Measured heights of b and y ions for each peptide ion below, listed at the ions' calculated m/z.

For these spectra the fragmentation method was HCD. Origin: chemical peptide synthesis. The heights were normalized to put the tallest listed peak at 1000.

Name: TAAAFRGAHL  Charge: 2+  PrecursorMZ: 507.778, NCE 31
(913.500 170) = y9
(883.453 70) = b9
(842.463 1000) = y8
(771.426 430) = y7
(746.394 470) = b8
(700.389 250) = y6
(618.336 40) = b6
(553.320 70) = y5
(457.254 270) = y9^2
(442.230 290) = b9^2
(421.735 350) = y8^2
(397.219 30) = y4
(386.217 60) = y7^2
(315.166 50) = b4
(269.161 250) = y2
(244.129 210) = b3
(173.092 590) = b2
(132.102 80) = y1

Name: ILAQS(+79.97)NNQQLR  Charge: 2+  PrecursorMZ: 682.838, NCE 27
(1251.584 70) = y10
(1190.557 60) = b10
(1138.500 810) = y9
(1067.463 110) = y8
(949.414 30) = b8
(939.404 690) = y7
(772.406 350) = y6
(658.363 210) = y5
(626.296 360) = y10^2
(569.754 770) = y9^2
(544.320 160) = y4
(534.235 290) = y8^2
(426.271 90) = b4
(416.262 250) = y3
(298.213 250) = b3
(288.203 260) = y2
(227.175 1000) = b2
(175.119 370) = y1

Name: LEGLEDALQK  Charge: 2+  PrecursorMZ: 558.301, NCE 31
(1002.510 410) = y9
(873.468 1000) = y8
(574.320 570) = y5
(542.282 70) = b5
(501.759 30) = y9^2
(437.237 70) = y8^2
(300.155 100) = b3
(243.134 580) = b2
(147.113 120) = y1

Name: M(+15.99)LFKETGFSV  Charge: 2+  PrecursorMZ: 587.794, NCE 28
(1057.502 160) = b9
(1027.546 50) = y9
(970.470 410) = b8
(914.462 370) = y8
(823.402 310) = b7
(767.393 160) = y7
(766.380 80) = b6
(665.333 50) = b5
(536.290 10) = b4
(529.255 130) = b9^2
(510.256 30) = y5
(485.739 90) = b8^2
(412.205 40) = b7^2
(409.208 20) = y4
(408.195 170) = b3
(383.694 10) = b6^2
(352.187 30) = y3
(261.127 240) = b2
(205.118 1000) = y2
(118.086 240) = y1

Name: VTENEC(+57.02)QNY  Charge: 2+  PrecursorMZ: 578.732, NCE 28
(1057.389 20) = y8
(975.384 310) = b8
(956.341 20) = y7
(861.341 280) = b7
(827.299 40) = y6
(733.282 340) = b6
(584.213 300) = y4
(573.251 860) = b5
(444.209 290) = b4
(424.183 100) = y3
(330.166 100) = b3
(296.124 480) = y2
(201.123 430) = b2
(182.081 1000) = y1

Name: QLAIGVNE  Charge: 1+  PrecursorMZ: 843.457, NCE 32
(696.404 20) = b7
(602.314 70) = y6
(582.361 80) = b6
(531.277 200) = y5
(483.293 130) = b5
(426.271 90) = b4
(418.193 70) = y4
(361.172 60) = y3
(313.187 1000) = b3
(262.103 460) = y2
(242.150 760) = b2